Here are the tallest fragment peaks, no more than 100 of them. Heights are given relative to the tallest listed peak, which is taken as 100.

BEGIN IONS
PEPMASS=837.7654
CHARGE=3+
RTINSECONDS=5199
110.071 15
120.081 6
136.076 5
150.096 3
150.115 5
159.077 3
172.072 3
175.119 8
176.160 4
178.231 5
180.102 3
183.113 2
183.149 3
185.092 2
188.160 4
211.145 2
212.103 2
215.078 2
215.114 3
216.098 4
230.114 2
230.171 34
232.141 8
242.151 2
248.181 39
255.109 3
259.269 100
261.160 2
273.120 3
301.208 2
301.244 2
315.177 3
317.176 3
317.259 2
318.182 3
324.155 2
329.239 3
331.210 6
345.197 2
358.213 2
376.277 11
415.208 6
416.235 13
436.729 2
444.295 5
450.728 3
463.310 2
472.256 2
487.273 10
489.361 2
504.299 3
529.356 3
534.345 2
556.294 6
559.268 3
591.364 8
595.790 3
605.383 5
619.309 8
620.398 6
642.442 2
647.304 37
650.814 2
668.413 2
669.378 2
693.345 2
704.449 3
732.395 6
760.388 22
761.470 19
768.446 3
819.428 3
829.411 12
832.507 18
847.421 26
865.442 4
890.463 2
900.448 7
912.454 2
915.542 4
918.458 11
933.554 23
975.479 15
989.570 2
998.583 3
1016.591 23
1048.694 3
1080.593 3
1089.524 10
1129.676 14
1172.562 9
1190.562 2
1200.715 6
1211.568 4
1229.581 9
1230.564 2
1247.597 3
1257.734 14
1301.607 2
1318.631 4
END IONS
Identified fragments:
ion	m/z
y1 +R	175.119
y2 +G	232.141
y3 +V	331.210
y4 +I	444.295
y5 +F	591.364
y6 +L	704.449
y7 +G	761.470
y8 +A	832.507
y9 +T	933.554
y10 +M(ox)	1080.593
b1 +(tmt)-A	301.208
b2 +D	416.235
b3 +A	487.273
b4 +C(cam)	647.304
b5 +I	760.388
b6 +S	847.421
b7 +A	918.458
b8 +G	975.479
b9 +N	1089.524
b10 +T	1190.562
b11 +G	1247.597
b12 +A	1318.631
y2-17	215.114
y9-18	915.542
y10-64	1016.591
y11-64	1129.676
y12-64	1200.715
y13-64	1257.734
b6-18	829.411
b7-18	900.448
b10-18	1172.562
b11-18	1229.581
b11-17	1230.564
b12-17	1301.607
a4	619.309
a5	732.395
a6	819.428
a7	890.463
internal SA	159.077
internal GN	172.072
internal TGA-18	212.103
internal NT	216.098
internal TGA	230.114
internal GAL	242.151
internal GNT-18	255.109
internal LF	261.160
internal GNT	273.120
internal GLF	318.182
imm(F)	120.081
cleaved tag	230.171
Call: (tmt)-ADAC(cam)ISAGNTGALM(ox)TAGLFIVGR (99%)
Mods: a TMT 6/10/11-plex tag on the N-terminus, carbamidomethylation on C4 and oxidation on M14
Chemical formula: C104[13C]4H180N29[15N]O34S2
Calculated mass: 2510.2824 Da
Error: -3.2 ppm
Matched intensity: 60%
Cleavages seen: 22 of 22
Protein match: Phosphate acyltransferase (plsX, P71018)
Protein positions: 92-114
Observed mass: 2510.274 Da

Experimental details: The biological material was derived from Bacillus subtilis PY79. The sample: strain: PY79; material: mature spores; extract: high pH reversed-phase peptide fraction; fraction: 6. Proteolytic enzyme: trypsin. Instrument: Orbitrap Fusion.